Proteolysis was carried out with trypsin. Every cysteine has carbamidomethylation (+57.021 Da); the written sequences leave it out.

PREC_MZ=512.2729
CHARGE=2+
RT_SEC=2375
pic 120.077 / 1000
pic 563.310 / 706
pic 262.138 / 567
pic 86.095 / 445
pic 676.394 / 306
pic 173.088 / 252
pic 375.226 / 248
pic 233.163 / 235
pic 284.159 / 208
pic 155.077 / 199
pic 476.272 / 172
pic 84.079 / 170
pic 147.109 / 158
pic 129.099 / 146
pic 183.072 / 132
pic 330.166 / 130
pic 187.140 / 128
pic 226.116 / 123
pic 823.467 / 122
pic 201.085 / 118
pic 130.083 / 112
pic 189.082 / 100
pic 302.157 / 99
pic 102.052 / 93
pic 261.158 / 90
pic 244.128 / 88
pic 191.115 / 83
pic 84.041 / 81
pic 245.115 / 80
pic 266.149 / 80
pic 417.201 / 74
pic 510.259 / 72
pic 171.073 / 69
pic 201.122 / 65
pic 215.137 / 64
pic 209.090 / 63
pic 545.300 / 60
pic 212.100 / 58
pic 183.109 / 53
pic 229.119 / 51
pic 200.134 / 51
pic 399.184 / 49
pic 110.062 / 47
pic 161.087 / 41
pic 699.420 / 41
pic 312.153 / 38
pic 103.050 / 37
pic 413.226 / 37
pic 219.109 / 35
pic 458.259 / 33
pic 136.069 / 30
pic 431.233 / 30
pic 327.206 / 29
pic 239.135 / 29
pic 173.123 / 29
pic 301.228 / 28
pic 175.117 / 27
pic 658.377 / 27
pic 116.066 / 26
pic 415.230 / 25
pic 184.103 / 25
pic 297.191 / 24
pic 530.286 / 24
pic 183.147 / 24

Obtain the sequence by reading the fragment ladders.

The 2+ precursor at m/z 512.2729 corresponds to a neutral mass of 1022.531 Da.

The y series is read from the C-terminus and starts from water plus a proton (19.018):
y1 147.109: +128.091 = K
y2 262.138: +115.029 = D
y3 375.226: +113.088 = L/I
y4 476.272: +101.046 = T
y5 563.310: +87.038 = S
y6 676.394: +113.084 = L/I
y7 823.467: +147.073 = F
Beyond the last y ion, up to the whole peptide (MH+): 200.07 = possibly A + E

Putting the steps together: [gap 200.07]FLSTLDK. This is not a full sequence. Read L as L or I.

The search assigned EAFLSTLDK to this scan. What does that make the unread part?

EA accounts for the 200.07 gap (calc. 200.080).
Whole peptide: calculated 1022.528 Da, measured 1022.531.

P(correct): 99%
Ions assigned: 84.079 immonium K-NH3, 86.095 immonium L/I, 102.052 a1, 130.083 y1-NH3, 147.109 y1, 173.088 a2, 183.072 b2-H2O, 201.085 b2, 201.122 internal LS, 215.137 internal TL, 229.119 internal LD, 233.163 internal FL-CO, 244.128 y2-H2O, 245.115 y2-NH3, 261.158 internal FL, 262.138 y2, 312.153 internal TLD-H2O, 330.166 internal TLD, 375.226 y3, 417.201 internal STLD, 458.259 y4-H2O, 476.272 y4, 545.300 y5-H2O, 563.310 y5, 658.377 y6-H2O, 676.394 y6, 823.467 y7